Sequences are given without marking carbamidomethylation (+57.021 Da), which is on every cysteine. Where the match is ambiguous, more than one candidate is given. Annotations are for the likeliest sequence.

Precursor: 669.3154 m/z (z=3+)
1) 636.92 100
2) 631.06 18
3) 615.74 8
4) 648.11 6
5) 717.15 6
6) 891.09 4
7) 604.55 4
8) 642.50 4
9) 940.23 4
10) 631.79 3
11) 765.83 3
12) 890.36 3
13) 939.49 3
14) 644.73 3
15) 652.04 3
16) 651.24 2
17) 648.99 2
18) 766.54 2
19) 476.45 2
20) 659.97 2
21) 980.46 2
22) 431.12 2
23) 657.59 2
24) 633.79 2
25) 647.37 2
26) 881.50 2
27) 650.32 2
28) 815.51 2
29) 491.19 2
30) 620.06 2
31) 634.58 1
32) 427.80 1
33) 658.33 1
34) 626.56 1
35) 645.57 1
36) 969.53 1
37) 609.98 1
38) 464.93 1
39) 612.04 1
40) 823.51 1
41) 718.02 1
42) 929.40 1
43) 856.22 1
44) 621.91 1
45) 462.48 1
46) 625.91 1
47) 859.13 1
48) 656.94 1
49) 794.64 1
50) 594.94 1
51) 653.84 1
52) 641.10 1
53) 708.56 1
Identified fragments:
b(4)+: 476.45
y(11)-H3PO4++: 604.55
prec-H3PO4+++: 636.92
y(13)++: 765.83
y(16)-H3PO4++: 890.36
y(16)++: 939.49
y(9)-H3PO4+: 980.46
Proposed peptide: KSM[Oxidation]IPQNLGS[Phospho]FKEESSK, probability 0.55; alternatively KSM[Oxidation]IPQNLGSFKEESS[Phospho]K, probability 0.25; alternatively KSM[Oxidation]IPQNLGSFKEES[Phospho]SK, probability 0.20
Measured neutral mass: 2004.924 Da

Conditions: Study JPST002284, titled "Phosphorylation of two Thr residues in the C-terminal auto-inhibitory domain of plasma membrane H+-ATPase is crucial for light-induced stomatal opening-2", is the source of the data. The material is from Arabidopsis thaliana. Sample details: material: guard cell protoplasts; extract: phosphopeptide enrichment (HAMMOC titania). The enzyme used for digestion was trypsin. The measurements were made on LTQ Orbitrap. Fragment tolerance: 0.5 m/z.